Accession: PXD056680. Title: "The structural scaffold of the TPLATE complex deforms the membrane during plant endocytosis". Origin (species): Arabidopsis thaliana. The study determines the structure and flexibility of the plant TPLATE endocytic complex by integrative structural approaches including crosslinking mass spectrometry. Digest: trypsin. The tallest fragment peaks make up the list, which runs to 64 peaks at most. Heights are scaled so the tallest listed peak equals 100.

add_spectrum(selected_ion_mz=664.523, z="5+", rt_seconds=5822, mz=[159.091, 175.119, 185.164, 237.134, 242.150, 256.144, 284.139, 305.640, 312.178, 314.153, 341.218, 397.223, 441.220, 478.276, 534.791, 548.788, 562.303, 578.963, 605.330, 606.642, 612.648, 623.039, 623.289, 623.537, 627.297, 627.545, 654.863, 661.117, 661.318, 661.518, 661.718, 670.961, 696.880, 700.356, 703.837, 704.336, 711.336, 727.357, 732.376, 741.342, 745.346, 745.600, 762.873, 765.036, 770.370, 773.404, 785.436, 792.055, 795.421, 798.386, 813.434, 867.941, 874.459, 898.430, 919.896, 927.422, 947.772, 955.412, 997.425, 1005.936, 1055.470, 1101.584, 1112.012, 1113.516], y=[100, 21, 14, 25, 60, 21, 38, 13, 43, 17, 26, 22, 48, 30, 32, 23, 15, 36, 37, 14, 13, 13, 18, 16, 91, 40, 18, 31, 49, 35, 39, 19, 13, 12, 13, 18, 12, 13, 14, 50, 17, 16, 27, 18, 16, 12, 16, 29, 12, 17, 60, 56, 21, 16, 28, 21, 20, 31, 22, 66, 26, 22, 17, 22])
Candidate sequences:
* IQVHPTHPWLVTADDSDH[Carbamidomethyl]VSVWNWEHR | 0.70
Precursor neutral mass: 3317.579 Da
Assigned peaks: 159.091 [immonium W] | 175.119 [y1] | 237.134 [VH internal] | 242.150 [b2] | 256.144 [PW-28 internal] | 284.139 [PW internal] | 305.640 [y4-17^2+] | 312.178 [y2] | 314.153 [y4^2+] | 341.218 [b3] | 397.223 [PWL internal] | 441.220 [y3] | 478.276 [b4] | 548.788 [b9^2+] | 605.330 [b10^2+] | 627.297 [y4] | 654.863 [b11^2+] | 661.117 [precursor-17^5+] | 661.318 [precursor-17^5+ 13C] | 661.518 [precursor-17^5+ 13C2] | 661.718 [precursor-17^5+ 13C3] | 670.961 [y16^3+] | 696.880 [b12-17^2+] | 703.837 [y10^2+] | 704.336 [y10^2+ 13C] | 741.342 [y5] | 765.036 [b20^3+] | 785.436 [a7] | 795.421 [b7-18] | 813.434 [b7] | 919.896 [y14^2+] | 927.422 [y6] | 947.772 [y23^3+] | 955.412 [y15^2+] | 997.425 [y16-17^2+] | 1005.936 [y16^2+] | 1055.470 [y17^2+] | 1112.012 [y18^2+] | 1113.516 [y8]